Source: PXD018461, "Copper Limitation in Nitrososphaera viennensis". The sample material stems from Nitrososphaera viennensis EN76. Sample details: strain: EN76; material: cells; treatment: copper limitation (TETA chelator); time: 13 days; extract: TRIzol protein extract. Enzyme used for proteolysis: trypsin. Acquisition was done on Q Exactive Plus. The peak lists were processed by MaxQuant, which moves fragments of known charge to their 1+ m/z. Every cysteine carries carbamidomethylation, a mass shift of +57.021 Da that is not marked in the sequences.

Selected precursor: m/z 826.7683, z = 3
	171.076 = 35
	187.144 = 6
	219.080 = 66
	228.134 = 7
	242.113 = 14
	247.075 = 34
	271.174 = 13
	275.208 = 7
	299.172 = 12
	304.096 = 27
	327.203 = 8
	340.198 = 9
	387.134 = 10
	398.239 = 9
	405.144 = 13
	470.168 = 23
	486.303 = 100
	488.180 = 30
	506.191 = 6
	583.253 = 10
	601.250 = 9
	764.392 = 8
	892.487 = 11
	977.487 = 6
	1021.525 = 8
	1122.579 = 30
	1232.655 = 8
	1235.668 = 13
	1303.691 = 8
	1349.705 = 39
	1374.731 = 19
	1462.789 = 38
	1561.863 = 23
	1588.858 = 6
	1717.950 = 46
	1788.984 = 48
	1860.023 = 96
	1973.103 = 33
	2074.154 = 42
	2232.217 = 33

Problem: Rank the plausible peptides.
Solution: {"DMGTTIAAGVVLNITEKYDPNKK": "near certain"}

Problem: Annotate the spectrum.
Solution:
219.08 a2
228.13 LN internal
247.08 b2
275.21 y2
299.17 AAGV internal
304.10 b3
327.20 VLN internal
340.20 PNK internal
387.13 b4-H2O
405.14 b4
486.30 y4
488.18 b5-H2O
506.19 b5
764.39 y6
892.49 y7
1021.53 y8
1122.58 y9
1235.67 y10
1349.71 y11
1462.79 y12
1561.86 y13
1717.95 y15
1788.98 y16
1860.02 y17
1973.10 y18
2074.15 y19
2232.22 y21

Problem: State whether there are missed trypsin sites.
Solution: 2 left uncut: after K17 and K22.